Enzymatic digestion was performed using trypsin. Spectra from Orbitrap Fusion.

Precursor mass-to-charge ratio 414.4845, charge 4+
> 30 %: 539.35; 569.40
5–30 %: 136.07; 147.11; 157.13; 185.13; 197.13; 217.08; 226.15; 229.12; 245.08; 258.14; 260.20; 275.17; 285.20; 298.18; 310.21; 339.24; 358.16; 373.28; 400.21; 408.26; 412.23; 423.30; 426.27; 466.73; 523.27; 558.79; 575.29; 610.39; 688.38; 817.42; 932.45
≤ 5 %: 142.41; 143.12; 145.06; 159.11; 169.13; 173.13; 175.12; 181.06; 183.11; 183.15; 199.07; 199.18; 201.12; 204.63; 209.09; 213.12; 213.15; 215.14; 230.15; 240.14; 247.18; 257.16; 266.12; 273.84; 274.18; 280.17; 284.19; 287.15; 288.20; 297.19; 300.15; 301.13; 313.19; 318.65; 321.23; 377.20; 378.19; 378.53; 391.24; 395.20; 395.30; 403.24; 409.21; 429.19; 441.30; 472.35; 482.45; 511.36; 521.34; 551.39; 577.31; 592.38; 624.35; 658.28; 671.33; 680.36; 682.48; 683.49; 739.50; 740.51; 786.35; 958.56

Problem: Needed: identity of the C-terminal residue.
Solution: Lysine (K).

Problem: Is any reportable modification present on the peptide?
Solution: No modifications to list.

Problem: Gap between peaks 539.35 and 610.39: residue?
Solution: Here the gap is 71.04, a match for alanine (A) with its residue mass of 71.04.

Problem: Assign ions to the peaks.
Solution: y1 +K = 147.11; y2 +Q = 275.17; y3 +H = 412.23; y4 +Y = 575.29; y5 +L = 688.38; y6 +E = 817.42; y6 2+ = 409.21; y7 +D = 932.45; y7 2+ = 466.73; y8 2+ +I = 523.27; y9 2+ +A = 558.79; b2 +KP = 226.15; b3 +L = 339.24; b4 +S = 426.27; b5 +I = 539.35; b6 +A = 610.39; y2-H2O = 257.16; y2-NH3 = 258.14; y6-H2O 2+ = 400.21; b3-H2O = 321.23; b4-H2O = 408.26; b4-H2O 2+ = 204.63; b5-H2O = 521.34; b6-H2O = 592.38; b6-NH3 2+ = 297.19; a5 = 511.36; internal IA-CO = 157.13; internal LS-CO = 173.13; internal LS-H2O = 183.11; internal IA = 185.13; internal LS = 201.12; internal DE-CO = 217.08; internal ID = 229.12; internal DE = 245.08; internal HQ = 266.12; internal PLS-H2O = 280.17; internal PLS = 298.18; internal AID = 300.15; internal YH = 301.13; internal IDE = 358.16; internal YHQ = 429.19; immonium Y = 136.07

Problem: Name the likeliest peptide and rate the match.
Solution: KPLSIAIDELYHQK (prob. 0.99)

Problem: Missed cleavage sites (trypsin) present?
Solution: It has none.

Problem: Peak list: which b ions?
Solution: b2, b3, b4, b5 and b6.